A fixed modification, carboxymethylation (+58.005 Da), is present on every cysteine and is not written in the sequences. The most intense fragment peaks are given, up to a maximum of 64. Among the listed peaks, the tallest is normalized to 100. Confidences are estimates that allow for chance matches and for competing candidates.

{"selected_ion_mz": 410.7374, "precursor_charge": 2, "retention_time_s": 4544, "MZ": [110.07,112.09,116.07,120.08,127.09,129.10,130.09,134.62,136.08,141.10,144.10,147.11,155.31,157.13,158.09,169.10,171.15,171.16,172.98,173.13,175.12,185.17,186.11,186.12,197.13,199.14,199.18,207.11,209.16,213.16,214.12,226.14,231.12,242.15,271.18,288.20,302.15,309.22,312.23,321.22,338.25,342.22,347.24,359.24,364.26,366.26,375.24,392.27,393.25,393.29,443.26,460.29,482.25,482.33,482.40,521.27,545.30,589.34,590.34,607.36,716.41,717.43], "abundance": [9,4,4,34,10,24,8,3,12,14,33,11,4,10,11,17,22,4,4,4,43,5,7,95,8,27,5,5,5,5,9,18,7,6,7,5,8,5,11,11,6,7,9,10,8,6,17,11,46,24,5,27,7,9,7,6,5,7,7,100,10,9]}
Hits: {"NVFTALR": 0.99}
PTMs: none | Chemical formula: C37H61N11O10 | Calculated mass: 819.4603 Da | Precursor mass error: -0.0 ppm | Precursor neutral mass: 819.460 Da
Explained peaks:
112.09 → imm. R-NH3
120.08 → imm. F
158.09 → y1-NH3
175.12 → y1
186.12 → a2
214.12 → b2
271.18 → y2-NH3
288.20 → y2
342.22 → y3-NH3
359.24 → y3
443.26 → y4-NH3
460.29 → y4
589.34 → y5-H2O
590.34 → y5-NH3
607.36 → y5

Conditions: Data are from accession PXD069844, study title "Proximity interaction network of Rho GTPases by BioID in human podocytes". Sample from Homo sapiens. Sample conditions: material: immortalized podocytes, streptavidin pulldown; treatment: BioID bait Cdc42; genotype: wild type. The proteins underwent trypsin digestion. Data acquired on Orbitrap Fusion.